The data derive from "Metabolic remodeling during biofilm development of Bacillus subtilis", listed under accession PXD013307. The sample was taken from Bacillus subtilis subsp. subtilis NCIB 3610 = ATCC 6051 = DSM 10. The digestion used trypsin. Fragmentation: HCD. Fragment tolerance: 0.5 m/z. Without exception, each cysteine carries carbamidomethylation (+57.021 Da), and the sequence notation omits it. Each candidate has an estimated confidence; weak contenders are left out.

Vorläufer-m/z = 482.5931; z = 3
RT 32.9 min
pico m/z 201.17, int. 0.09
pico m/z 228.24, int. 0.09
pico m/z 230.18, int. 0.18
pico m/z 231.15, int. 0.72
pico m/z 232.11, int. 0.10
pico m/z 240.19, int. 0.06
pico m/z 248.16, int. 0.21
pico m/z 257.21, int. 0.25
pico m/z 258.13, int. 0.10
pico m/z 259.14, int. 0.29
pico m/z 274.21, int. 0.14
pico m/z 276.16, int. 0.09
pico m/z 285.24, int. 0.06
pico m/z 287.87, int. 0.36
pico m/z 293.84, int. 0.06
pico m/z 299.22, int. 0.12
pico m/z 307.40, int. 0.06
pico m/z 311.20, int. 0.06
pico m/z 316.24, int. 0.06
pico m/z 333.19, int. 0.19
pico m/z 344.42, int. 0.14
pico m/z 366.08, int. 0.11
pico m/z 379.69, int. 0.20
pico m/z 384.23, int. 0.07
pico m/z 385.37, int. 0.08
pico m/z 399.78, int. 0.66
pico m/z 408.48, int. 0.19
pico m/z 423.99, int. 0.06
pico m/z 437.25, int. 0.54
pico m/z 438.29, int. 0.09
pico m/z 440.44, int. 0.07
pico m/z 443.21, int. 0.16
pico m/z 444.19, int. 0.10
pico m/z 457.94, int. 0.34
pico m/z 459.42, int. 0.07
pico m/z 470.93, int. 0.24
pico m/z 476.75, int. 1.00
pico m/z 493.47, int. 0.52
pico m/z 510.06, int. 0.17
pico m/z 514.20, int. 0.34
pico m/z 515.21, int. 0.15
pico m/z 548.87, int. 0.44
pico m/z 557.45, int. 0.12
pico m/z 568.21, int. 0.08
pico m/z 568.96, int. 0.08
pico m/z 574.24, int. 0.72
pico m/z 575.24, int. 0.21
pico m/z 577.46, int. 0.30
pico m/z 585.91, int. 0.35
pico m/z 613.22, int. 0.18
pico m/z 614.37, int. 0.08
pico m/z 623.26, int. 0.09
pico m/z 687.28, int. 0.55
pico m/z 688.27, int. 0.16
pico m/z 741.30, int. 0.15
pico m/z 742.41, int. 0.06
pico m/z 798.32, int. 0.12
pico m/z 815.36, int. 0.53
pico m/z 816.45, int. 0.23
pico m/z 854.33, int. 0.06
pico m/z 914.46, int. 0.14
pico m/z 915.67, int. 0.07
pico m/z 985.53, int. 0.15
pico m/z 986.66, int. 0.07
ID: QFGQAVQLHYVR
Assignment confidence: very high
PTMs: none
Formula: C66H100N20O17
Bonds covered: 9 of 11
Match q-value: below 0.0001
Taxon: Bacillus subtilis
Neutral mass: 1444.757 Da
Residues the ladder does not order: Q1-F2, V11-R12
Marked peaks: y2 at 274.21, y3 at 437.25, y4 at 574.24, y4++ at 287.87, y5 at 687.28, y6 at 815.36, y6++ at 408.48, y7 at 914.46, y7++ at 457.94, y8 at 985.53, y8++ at 493.47, y9++ at 557.45, y10++ at 585.91, b2 at 276.16, b3 at 333.19, b6++ at 316.24, b2-NH3 at 259.14, b4-H2O at 443.21, b5-H2O at 514.20, b6-H2O at 613.22, b7-H2O at 741.30, b8-H2O at 854.33, a2 at 248.16, parent-H2O+++ at 476.75, y3 iso1 at 438.29, y4 iso1 at 575.24, b6-H2O iso1 at 614.37, y5 iso1 at 688.27, b7-H2O iso1 at 742.41, y6 iso1 at 816.45, y8 iso1 at 986.66